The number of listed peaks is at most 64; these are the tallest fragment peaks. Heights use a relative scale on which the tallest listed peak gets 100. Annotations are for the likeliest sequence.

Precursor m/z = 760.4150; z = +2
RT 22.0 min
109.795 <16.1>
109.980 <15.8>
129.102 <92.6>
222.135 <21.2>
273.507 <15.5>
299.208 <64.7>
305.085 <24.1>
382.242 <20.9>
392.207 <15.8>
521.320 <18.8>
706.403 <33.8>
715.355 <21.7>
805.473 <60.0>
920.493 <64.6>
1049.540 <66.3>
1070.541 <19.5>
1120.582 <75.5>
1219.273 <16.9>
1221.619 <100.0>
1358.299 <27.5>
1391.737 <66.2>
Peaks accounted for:
mz,ion
521.320,y4
706.403,y6 +NA
805.473,y7 +V
920.493,y8 +D
1049.540,y9 +E
1120.582,y10 +A
1221.619,y11 +T
1391.737,y13 +GI
299.208,b3 +KGI
715.355,b7
1070.541,b11
129.102,y1-H2O
382.242,b4-H2O
Peptide: KGITAEDVNAAFRK, 99%
Modifications: none
Molecular formula: C66H110N20O21
Theoretical neutral mass: 1518.8154 Da
Bond coverage: 9 of 13
Order not fixed by the main ion series: G2-I3, N9-A10, F12-K14

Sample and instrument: For digestion, trypsin was used. MS instrument: Q Exactive HF | fragmentation: HCD.